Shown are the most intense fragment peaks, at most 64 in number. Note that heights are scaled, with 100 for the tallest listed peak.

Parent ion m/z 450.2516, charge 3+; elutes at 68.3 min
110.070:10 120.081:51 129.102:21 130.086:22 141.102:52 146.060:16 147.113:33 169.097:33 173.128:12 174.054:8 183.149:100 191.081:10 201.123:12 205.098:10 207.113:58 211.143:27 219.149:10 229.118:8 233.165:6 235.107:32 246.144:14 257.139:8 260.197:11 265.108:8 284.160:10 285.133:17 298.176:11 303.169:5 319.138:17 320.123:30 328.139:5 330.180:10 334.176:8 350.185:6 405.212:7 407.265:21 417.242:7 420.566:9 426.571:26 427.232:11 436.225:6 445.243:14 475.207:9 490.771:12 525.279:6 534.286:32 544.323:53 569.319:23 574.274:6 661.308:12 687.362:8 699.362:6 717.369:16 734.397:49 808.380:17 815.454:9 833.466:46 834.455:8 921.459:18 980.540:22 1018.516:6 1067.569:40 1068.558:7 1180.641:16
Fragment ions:
147.113	y1 +K
260.197	y2 +I
407.265	y3 +F
544.323	y4 +H
734.397	y5 +W[Trp->Kynurenin]
833.466	y6 +V
980.540	y7 +F
490.771	y7++
1067.569	y8 +S
534.286	y8++
1180.641	y9 +I
426.571	y10+++ +P
169.097	b2 +AP
129.102	y1-H2O
130.086	y1-NH3
717.369	y5-NH3
525.279	y8-H2O++
141.102	a2
173.128	int. IS-CO
183.149	int. PI-CO
201.123	int. IS
207.113	int. SF-CO
211.143	int. PI
235.107	int. SF
257.139	int. HF-CO
285.133	int. HF
298.176	int. PIS
328.139	int. W[Trp->Kynurenin]H
334.176	int. SFV
445.243	int. PISF
475.207	int. W[Trp->Kynurenin]HF
574.274	int. FVW[Trp->Kynurenin]H
110.070	Imm-H
120.081	Imm-F
Peptide: APISFVW[Trp->Kynurenin]HFIK
Assignment confidence: high, 90%
Competing matches: -
Mods: oxidation to kynurenine on W7
Monoisotopic mass: 1347.7339 Da
Precursor mass error: -0.7 ppm
Matched intensity: 74%
Bonds covered: 10 of 10
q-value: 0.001
Source protein: Bet v1-like protein (SMACR_00808, A0A8S8ZYQ9)
Position in protein: 22-32
Taxon: Sordaria macrospora
Observed mass: 1347.733 Da
Order taken from the database: none

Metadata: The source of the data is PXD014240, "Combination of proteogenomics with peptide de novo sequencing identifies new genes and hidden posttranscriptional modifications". In terms of species, the sample is from Sordaria macrospora. Recorded for this sample: strain: R19027 (wild type); genotype: wild type; genome: PRJNA391581; material: mycelium; time: 7 days; medium: BMM liquid medium; method: trypsin digestion, pH 8. Digestion enzyme: trypsin.